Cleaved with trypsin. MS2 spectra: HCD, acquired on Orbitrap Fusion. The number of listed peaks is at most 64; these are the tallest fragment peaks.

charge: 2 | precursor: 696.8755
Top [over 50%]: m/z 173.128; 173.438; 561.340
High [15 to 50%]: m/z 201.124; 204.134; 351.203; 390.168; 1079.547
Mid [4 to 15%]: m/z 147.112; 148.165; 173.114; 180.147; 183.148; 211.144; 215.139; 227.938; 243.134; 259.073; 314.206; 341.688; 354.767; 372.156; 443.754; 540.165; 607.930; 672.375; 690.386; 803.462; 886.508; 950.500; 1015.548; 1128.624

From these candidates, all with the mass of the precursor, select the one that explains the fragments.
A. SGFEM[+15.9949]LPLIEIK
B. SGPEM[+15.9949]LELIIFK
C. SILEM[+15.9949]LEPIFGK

Option C. b and y ion matches: 1 for A, 1 for B and 10 for C.

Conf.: secure
Marked peaks: 147.11 (y1) | 204.13 (y2) | 351.20 (y3) | 561.34 (y5) | 690.39 (y6) | 803.46 (y7) | 950.50 (y8) | 1079.55 (y9) | 201.12 (b2) | 314.21 (b3) | 672.38 (y6-H2O) | 886.51 (y8-CH4SO) | 1015.55 (y9-CH4SO) | 1128.62 (y10-CH4SO) | 173.13 (a2) | 183.15 (internal PI-CO) | 211.14 (internal PI) | 215.14 (internal LE-CO) | 243.13 (internal LE) | 372.16 (internal LEM[+15.9949]-H2O) | 390.17 (internal LEM[+15.9949])